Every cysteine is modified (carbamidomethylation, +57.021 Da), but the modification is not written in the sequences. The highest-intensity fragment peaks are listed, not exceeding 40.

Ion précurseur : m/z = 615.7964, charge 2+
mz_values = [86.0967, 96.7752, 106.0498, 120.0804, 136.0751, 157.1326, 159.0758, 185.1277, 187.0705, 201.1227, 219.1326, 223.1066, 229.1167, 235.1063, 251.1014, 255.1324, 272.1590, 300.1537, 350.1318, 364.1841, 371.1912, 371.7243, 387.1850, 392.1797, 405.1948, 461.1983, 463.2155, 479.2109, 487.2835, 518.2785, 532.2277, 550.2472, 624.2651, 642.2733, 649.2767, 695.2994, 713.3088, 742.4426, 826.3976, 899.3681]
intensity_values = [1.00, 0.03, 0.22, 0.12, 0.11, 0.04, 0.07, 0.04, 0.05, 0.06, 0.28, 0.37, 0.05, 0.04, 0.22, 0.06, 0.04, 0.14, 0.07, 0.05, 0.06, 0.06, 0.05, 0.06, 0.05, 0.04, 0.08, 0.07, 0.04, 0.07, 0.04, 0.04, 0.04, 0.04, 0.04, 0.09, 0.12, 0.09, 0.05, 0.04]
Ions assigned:
| m/z | ion |
|---|---|
| 86.0967 | immonium L/I |
| 106.0498 | y1 |
| 136.0751 | immonium Y |
| 157.1326 | int. AI-CO |
| 159.0758 | int. N(+0.98)A-CO |
| 185.1277 | int. AI |
| 187.0705 | int. N(+0.98)A |
| 201.1227 | y2-H2O |
| 219.1326 | y2 |
| 223.1066 | a2 |
| 229.1167 | int. LD |
| 235.1063 | int. YA |
| 251.1014 | b2 |
| 272.1590 | y3-H2O |
| 300.1537 | int. AIN(+0.98) |
| 350.1318 | int. DYA |
| 364.1841 | b3 |
| 371.1912 | int. AIN(+0.98)A |
| 387.1850 | y4-H2O |
| 392.1797 | int. YLD |
| 405.1948 | y4 |
| 461.1983 | b4-H2O |
| 463.2155 | int. LDYA |
| 479.2109 | b4 |
| 518.2785 | y5 |
| 624.2651 | b5-H2O |
| 642.2733 | b5 |
| 695.2994 | b6-H2O |
| 713.3088 | b6 |
| 826.3976 | b7 |
Shortlist:
* SYLDYAIN(+0.98)ALS (confidence 0.99)
Mods: deamidation on N8
Elemental formula: C56H83N11O20
Calculated mass: 1229.5816 Da
Precursor error: -2.7 ppm
Matched intensity: 87%
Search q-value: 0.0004
Residues the ladder does not order: S1-Y2, N8-A9

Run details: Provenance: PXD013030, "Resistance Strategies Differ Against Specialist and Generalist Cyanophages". Proteins extracted in 2% SDC with sonication, reduced, alkylated and digested twice with trypsin, desalted on C18 tips; label-free reverse-phase nanoLC (180 min gradient) on a Q Exactive Plus, positive mode, top-10 HCD. Experimental condition: organism: Synechococcus; treatment: cyanophage infection. Protease: trypsin. Fragmentation by HCD.